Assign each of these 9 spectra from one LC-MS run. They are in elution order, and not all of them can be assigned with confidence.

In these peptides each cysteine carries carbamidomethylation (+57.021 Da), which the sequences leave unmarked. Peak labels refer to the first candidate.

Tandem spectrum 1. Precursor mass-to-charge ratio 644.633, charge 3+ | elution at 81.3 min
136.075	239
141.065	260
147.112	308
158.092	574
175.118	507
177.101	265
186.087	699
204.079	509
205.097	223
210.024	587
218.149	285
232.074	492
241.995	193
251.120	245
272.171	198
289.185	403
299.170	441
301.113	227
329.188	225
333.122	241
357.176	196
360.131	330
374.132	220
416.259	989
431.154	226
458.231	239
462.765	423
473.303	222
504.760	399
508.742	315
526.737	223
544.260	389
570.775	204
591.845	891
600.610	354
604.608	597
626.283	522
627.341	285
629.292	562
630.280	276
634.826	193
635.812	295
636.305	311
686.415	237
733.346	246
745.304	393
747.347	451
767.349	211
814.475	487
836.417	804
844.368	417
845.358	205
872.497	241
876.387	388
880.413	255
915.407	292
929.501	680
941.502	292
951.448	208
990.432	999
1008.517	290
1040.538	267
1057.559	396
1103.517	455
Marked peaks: none made
ID: no reliable match

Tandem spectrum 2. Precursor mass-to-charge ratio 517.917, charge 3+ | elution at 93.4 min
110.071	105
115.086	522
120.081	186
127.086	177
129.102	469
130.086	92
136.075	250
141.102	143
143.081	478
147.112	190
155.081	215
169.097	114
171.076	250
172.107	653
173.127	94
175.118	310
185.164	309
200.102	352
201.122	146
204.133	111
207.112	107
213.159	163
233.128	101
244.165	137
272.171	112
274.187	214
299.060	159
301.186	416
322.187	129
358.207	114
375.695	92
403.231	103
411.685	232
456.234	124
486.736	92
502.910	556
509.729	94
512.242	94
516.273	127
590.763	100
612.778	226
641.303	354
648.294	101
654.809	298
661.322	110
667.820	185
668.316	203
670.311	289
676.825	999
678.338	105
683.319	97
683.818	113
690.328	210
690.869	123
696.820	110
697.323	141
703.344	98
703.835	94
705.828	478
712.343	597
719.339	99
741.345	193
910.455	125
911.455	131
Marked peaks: none made
ID: none found

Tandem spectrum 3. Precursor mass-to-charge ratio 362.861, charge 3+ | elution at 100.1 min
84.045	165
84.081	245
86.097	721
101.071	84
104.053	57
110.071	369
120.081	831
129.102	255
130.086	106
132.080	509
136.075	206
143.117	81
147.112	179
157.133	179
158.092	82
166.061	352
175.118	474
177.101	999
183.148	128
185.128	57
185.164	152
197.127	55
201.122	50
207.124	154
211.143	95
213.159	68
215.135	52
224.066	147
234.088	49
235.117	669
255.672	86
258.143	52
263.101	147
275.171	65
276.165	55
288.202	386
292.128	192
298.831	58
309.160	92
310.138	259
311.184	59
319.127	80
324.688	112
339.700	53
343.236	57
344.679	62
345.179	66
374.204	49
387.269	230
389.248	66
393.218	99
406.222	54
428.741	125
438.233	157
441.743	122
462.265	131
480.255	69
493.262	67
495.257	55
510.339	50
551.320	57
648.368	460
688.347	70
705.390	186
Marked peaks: none made
ID: no reliable match

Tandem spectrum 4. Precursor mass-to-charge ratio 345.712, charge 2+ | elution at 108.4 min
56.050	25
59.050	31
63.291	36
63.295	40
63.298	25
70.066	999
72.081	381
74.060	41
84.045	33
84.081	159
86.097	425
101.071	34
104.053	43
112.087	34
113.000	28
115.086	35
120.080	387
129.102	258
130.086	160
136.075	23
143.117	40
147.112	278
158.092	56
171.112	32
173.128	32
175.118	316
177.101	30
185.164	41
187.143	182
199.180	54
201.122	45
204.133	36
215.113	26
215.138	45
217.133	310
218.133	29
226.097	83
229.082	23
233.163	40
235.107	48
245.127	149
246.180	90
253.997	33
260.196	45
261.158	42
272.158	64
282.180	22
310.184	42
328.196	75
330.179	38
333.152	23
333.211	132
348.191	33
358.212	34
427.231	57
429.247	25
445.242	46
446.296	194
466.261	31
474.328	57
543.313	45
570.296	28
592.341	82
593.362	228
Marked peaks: none made
ID: not identified

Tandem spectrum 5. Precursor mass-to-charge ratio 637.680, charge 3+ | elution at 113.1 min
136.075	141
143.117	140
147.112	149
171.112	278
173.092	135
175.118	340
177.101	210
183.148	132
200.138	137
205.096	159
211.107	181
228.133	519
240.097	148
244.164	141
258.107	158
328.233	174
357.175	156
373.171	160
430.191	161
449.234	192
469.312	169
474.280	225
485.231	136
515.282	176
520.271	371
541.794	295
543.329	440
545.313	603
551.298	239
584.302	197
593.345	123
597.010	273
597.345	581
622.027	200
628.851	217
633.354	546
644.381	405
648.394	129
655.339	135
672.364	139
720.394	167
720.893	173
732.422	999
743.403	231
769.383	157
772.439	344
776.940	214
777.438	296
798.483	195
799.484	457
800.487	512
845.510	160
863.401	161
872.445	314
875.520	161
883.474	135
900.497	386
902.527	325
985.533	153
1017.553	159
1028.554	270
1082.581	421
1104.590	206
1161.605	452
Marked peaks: none made
ID: no confident match

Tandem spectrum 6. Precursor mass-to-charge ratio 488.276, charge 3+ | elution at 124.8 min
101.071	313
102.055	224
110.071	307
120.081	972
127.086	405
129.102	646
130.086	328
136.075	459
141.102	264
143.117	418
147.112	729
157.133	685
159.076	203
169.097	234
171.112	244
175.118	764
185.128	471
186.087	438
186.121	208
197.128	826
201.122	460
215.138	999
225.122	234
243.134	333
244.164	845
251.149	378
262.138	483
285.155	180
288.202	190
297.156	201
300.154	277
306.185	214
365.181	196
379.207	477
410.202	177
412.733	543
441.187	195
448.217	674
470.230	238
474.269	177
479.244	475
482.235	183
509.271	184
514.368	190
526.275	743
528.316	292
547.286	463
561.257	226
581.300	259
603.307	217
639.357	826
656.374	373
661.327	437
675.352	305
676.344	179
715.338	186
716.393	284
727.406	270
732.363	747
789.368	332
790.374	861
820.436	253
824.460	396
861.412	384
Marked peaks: none made
ID: no confident match

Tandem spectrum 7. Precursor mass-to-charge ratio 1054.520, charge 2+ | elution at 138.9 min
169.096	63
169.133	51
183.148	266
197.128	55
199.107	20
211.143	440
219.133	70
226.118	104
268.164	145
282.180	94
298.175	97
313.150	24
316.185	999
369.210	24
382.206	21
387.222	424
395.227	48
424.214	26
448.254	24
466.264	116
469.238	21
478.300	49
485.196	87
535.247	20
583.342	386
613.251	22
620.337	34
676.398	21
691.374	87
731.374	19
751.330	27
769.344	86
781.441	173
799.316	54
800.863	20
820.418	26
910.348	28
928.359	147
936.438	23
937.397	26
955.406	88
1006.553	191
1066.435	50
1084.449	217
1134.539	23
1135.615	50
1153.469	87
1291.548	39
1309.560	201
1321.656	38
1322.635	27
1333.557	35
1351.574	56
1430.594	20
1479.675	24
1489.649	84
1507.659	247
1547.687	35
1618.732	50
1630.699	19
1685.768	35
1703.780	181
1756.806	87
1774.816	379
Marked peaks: none made
ID: none found

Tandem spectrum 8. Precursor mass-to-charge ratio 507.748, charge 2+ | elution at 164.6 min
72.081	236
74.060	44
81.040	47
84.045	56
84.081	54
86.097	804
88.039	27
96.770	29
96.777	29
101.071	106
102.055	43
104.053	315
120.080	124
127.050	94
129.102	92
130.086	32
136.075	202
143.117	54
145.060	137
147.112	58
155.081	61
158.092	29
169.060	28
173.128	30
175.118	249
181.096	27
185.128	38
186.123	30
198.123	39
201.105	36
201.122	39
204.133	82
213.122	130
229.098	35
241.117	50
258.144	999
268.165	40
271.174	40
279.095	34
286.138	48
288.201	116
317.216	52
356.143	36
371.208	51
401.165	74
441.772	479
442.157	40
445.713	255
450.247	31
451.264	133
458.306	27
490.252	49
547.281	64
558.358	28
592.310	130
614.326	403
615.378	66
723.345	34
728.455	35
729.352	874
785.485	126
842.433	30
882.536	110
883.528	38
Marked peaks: none made
ID: unassigned

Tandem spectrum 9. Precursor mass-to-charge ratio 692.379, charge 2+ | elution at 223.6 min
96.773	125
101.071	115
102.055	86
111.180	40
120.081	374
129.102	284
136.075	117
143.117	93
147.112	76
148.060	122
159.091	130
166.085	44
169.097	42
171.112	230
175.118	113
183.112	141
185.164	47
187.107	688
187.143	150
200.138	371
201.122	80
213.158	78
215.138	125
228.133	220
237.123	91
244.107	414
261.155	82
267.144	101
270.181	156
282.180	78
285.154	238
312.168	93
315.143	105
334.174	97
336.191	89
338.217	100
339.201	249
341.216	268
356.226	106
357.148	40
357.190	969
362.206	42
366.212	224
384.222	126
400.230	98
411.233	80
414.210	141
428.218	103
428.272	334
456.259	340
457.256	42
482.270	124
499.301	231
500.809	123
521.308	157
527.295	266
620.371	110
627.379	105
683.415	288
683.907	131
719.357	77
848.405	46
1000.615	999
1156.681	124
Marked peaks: none made
ID: none found

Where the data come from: The sample: organism: Synechococcus; treatment: cyanophage infection. The proteins underwent trypsin digestion. The fragmentation method was HCD, and the measurements were made on Q Exactive.